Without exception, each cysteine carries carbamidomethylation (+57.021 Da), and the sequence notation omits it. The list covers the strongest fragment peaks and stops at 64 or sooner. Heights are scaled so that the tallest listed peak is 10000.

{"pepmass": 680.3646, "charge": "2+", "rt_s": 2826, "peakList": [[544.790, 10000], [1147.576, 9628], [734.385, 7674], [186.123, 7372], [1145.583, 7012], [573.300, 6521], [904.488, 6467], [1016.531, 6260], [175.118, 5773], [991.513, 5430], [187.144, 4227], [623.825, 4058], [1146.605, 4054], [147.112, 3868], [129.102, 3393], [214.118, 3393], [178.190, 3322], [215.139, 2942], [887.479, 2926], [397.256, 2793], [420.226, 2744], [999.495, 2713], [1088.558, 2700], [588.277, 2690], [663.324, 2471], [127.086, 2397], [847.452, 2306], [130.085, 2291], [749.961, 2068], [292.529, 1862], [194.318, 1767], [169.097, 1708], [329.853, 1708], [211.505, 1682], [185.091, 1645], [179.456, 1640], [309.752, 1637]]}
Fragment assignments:
  147.112 y1 +K
  397.256 y3 +HL
  734.385 y6 +SSY
  847.452 y7 +L
  904.488 y8 +G
  991.513 y9 +S
  1088.558 y10 +P
  544.790 y10++
  1145.583 y11 +G
  573.300 y11++
  623.825 y12++ +T
  215.139 b2 +LT
  129.102 y1-H2O
  130.085 y1-NH3
  187.144 a2
  185.091 PS internal
Interpretation: LTGPSGLSSYHLK (confidence 0.99)
Calculated monoisotopic mass: 1358.7194 Da
Error: -3.5 ppm
Matched intensity: 51%
Cleavages seen: 9 of 12
Species: Homo sapiens
Neutral mass: 1358.715 Da
Residues the ladder does not order: S8-Y10, H11-L12

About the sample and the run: Source organism: Homo sapiens. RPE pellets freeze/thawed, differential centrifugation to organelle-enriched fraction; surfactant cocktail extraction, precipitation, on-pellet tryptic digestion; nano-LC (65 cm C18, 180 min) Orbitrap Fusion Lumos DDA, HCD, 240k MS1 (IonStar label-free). Sample conditions: material: retinal pigment epithelium, organelle-enriched fraction; clinical group: early AMD (Minnesota Grading System stage 2). Digest: trypsin. MS/MS acquired on Orbitrap Fusion Lumos.